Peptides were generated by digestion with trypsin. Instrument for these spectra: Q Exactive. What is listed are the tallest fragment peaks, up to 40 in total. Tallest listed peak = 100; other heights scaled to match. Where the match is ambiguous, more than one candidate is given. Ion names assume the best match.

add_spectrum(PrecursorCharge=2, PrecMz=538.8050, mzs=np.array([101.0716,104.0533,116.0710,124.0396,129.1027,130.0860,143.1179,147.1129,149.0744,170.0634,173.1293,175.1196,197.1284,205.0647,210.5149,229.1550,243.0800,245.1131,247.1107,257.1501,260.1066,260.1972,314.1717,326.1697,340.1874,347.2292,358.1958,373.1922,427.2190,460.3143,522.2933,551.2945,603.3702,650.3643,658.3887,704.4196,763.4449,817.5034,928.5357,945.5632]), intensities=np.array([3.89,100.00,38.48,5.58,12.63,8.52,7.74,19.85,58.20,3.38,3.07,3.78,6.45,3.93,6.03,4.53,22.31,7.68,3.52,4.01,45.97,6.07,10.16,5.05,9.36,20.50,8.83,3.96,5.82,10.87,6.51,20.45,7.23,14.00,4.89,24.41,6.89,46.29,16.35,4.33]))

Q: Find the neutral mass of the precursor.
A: By the relation M = (m/z − 1.00728) × 2, M is 1075.595 Da.

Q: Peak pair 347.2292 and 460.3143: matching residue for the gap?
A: The gap is 113.0851, which matches leucine or isoleucine (L/I), residue mass 113.0841.

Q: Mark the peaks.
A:
147.1129: y1
260.1972: y2
347.2292: y3
460.3143: y4
603.3702: y5
704.4196: y6
817.5034: y7
945.5632: y8
260.1066: b2
373.1922: b3
129.1027: y1-H2O
130.0860: y1-NH3
928.5357: y8-NH3
243.0800: b2-NH3
229.1550: internal E[+14.0157]L-CO
245.1131: internal TE[+14.0157]
257.1501: internal E[+14.0157]L
340.1874: internal LTE[+14.0157]-H2O
358.1958: internal LTE[+14.0157]
101.0716: Q immonium
104.0533: M immonium

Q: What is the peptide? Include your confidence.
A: MQLTE[+14.0157]LSIK - 0.90

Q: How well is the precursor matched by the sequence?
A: m/z (calc) = 538.8046; error = +0.7 ppm.

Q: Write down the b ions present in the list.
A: b2 and b3.

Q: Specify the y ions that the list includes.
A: y1, y2, y3, y4, y5, y6, y7 and y8.